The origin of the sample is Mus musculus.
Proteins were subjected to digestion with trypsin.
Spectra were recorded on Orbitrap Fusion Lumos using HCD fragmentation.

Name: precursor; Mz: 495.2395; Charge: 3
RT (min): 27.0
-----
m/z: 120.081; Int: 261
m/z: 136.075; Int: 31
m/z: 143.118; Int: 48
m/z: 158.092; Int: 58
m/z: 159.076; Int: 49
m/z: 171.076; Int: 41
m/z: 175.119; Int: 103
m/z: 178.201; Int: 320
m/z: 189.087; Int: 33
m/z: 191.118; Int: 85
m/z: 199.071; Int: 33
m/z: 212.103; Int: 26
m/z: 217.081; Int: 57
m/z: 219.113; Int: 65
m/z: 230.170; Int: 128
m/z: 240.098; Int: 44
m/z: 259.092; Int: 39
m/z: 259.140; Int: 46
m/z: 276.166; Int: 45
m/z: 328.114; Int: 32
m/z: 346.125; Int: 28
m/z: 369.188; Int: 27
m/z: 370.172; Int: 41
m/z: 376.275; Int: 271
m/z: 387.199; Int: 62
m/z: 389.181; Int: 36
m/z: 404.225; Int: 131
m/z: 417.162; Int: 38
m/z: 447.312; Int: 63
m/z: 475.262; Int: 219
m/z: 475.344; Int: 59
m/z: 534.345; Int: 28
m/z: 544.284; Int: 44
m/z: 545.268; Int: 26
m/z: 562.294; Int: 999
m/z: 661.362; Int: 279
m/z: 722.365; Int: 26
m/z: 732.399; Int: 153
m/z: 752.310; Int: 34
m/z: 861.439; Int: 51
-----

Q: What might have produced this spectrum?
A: FASTSEEAVSAQTR, 99%

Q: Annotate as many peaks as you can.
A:
imm F 120.081
y1-NH3 158.092
int(AS) 159.076
int(ST-H2O) 171.076
y1 175.119
int(ST) 189.087
a2 191.118
int(SE-H2O) 199.071
int(SE) 217.081
b2 219.113
int(EE) 259.092
y2-NH3 259.140
y2 276.166
int(SEE-H2O) 328.114
int(SEE) 346.125
y3-NH3 387.199
b4-H2O 389.181
y3 404.225
int(SEEA) 417.162
y4 475.262
y5-H2O 544.284
y5-NH3 545.268
y5 562.294
y6 661.362
y7 732.399
b7 752.310
y8 861.439

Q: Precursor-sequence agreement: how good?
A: The calculated m/z equals 495.2390; accordingly, the error equals +1.1 ppm.

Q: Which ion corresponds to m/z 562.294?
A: That's y5 at m/z 562.294, in other words the last 5 residues (SAQTR), charge 1+.

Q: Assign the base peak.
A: m/z 562.294, ion y5, the last 5 residues (SAQTR), charge 1+.